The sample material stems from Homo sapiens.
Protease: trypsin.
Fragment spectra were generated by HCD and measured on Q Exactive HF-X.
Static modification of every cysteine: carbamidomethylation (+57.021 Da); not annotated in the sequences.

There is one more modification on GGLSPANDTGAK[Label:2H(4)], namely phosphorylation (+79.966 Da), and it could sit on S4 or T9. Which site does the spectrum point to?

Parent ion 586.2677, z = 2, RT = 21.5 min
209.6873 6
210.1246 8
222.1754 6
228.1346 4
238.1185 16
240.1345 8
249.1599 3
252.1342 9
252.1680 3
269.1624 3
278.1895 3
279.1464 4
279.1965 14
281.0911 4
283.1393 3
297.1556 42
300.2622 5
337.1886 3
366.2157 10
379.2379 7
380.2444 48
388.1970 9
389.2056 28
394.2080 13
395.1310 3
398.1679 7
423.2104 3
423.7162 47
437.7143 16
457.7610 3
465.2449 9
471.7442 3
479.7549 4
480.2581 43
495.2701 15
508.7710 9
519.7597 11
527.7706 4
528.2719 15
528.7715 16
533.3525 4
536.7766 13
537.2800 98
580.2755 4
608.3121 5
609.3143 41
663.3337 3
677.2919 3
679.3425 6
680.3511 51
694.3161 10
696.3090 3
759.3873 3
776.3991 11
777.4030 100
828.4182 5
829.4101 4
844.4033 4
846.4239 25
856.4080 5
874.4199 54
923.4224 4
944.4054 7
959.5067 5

Modification site S4, peptide GGLS[Phospho]PANDTGAK[Label:2H(4)]. A fit to y4 at 380.2444, y7 at 680.3511 and y8 at 777.4030 is obtained with S4 and not with T9.

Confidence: 99%
Fragment assignments:
mz,ion
210.1246,b3-H2O
222.1754,y2
228.1346,b3
279.1965,y3
281.0911,LS[Phospho] internal
283.1393,PAN internal
297.1556,b4-H3PO4
380.2444,y4
389.2056,y8(2+)
394.2080,b5-H3PO4
395.1310,b4
398.1679,PAND internal
423.7162,y9-H3PO4(2+)
465.2449,b6-H3PO4
480.2581,y10-H3PO4(2+)
495.2701,y5
508.7710,y11-H3PO4(2+)
537.2800,precursor-H3PO4(2+)
609.3143,y6
680.3511,y7
694.3161,b8-H3PO4
759.3873,y8-H2O
777.4030,y8
846.4239,y9-H3PO4
923.4224,b11-H3PO4
944.4054,y9
959.5067,y10-H3PO4